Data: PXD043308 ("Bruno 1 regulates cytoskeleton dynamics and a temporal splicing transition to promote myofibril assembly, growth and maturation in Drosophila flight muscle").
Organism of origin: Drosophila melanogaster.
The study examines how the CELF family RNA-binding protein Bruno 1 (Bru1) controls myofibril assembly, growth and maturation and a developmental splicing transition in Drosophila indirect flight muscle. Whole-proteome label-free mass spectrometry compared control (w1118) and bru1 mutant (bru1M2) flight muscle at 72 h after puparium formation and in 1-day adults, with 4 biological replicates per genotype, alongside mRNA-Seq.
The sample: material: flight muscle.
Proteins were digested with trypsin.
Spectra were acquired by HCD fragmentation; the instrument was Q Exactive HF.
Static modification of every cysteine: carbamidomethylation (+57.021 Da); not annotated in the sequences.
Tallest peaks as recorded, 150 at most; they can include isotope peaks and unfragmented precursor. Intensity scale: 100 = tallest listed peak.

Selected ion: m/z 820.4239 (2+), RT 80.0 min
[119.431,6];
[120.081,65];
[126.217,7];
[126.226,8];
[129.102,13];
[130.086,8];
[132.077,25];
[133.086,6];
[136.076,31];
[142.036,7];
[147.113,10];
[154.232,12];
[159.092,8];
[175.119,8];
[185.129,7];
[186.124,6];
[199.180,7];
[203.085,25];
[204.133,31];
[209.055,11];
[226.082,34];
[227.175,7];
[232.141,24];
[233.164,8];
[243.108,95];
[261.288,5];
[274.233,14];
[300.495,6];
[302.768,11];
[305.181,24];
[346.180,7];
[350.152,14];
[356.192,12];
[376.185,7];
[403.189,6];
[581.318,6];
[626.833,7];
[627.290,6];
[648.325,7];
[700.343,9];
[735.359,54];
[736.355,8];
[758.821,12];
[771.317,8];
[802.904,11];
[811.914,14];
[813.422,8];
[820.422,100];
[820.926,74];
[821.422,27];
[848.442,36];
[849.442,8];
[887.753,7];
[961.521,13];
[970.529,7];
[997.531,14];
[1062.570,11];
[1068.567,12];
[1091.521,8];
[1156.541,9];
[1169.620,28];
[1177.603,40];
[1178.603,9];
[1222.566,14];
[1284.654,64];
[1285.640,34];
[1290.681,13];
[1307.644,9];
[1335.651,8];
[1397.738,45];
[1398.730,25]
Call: NQIDTAALIEMLTGK, carrying a sodium ion in place of a proton (+21.982 Da) at an undetermined site
Est. probability: 0.90
Close rivals: none in contention
Peaks accounted for: parent^2+ (820.422); b2 (243.108); parent^2+ isotope (820.926); y12 (1284.654); y13 (1397.738); b2-17 (226.082); y2 (204.133); y11 (1169.620); parent^2+ 2nd isotope (821.422); y13 isotope (1398.730); y3 (305.181); parent-17^2+ (811.914); y9 (997.531); b11 (1222.566); y1-18 (129.102); y10 (1068.567); b3 (356.192); y1 (147.113); y6 (700.343); y7 (813.422); b10 (1091.521); b12 (1335.651); y1-17 (130.086); internal LI-28 (199.180); internal MLT (346.180); internal LI (227.175); internal AL (185.129); y2-18 (186.124)